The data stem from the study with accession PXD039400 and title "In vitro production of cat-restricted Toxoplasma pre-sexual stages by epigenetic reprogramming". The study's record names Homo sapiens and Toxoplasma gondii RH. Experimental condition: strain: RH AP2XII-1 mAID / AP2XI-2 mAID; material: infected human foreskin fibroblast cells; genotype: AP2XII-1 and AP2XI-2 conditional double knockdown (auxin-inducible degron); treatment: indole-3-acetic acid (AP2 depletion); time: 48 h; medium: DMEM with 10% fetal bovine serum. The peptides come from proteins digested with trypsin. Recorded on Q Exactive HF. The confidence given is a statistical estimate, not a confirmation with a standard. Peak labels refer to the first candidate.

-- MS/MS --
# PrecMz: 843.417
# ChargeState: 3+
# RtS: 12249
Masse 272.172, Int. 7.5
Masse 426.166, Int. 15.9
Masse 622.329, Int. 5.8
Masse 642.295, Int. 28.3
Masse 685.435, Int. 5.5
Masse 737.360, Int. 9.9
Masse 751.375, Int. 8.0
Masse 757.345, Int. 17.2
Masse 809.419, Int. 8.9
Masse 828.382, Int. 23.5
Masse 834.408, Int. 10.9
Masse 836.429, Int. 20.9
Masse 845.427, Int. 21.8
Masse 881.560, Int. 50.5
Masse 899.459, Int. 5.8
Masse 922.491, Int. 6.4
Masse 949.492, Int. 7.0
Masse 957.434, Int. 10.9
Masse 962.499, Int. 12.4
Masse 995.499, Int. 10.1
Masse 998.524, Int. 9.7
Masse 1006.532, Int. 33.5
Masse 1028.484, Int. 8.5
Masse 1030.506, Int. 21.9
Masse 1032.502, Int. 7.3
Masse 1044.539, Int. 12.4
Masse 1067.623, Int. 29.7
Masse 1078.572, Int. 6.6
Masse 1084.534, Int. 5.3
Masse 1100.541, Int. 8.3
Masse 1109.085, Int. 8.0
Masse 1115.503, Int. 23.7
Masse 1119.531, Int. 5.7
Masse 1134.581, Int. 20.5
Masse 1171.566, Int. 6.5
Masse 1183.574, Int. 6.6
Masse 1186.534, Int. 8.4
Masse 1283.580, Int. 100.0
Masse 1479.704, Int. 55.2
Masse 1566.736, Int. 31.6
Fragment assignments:
y7+ 757.345
y8+ 828.382
y9+ 957.434
y11+ 1115.503
y12+ 1186.534
y13+ 1283.580
y13++ 642.295
y15+ 1479.704
y16+ 1566.736
y20++ 995.499
b3+ 426.166
b8+ 962.499
y22-H2O++ 1100.541
b9-NH3+ 1032.502
Putative IDs:
1. YFDLPVNISPVPASAEAGAEHGMR: 0.90
Modifications: none
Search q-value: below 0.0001
Measured neutral mass: 2527.229 Da
Residues whose order the peaks leave open: Y1-D3, P5-I8, P10-V11, S14-A15, G18-R24